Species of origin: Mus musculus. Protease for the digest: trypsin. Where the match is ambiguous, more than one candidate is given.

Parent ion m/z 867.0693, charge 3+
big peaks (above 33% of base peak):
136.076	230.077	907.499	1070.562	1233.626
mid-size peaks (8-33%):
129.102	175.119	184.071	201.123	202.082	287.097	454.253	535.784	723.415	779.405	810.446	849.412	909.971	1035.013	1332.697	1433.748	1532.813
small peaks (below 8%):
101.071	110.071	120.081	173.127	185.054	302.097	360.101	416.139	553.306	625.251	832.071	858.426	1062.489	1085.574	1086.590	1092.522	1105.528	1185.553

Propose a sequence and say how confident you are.
- NDGEDSYGTQVTVYYPSGLSYRK | 0.99

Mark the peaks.
101.071 -> Imm-Q, 129.102 -> y1-H2O, 136.076 -> Imm-Y, 173.127 -> int(VT-CO), 201.123 -> int(VT), 202.082 -> a2, 230.077 -> b2, 287.097 -> b3, 302.097 -> int(DGE), 416.139 -> b4, 454.253 -> y8 2+, 535.784 -> y9 2+, 553.306 -> y4, 723.415 -> y6, 810.446 -> y7, 907.499 -> y8, 909.971 -> y16 2+, 1035.013 -> y18 2+, 1070.562 -> y9, 1092.522 -> y19 2+, 1185.553 -> y21 2+, 1233.626 -> y10, 1332.697 -> y11, 1433.748 -> y12, 1532.813 -> y13

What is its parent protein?
Integrin alpha-M (Itgam, P05555), residues 808 to 830 (other genes whose proteins hold it: 6).

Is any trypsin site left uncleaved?
Cleavage was missed after R22, for a total of 1.

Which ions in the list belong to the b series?
b2, b3 and b4.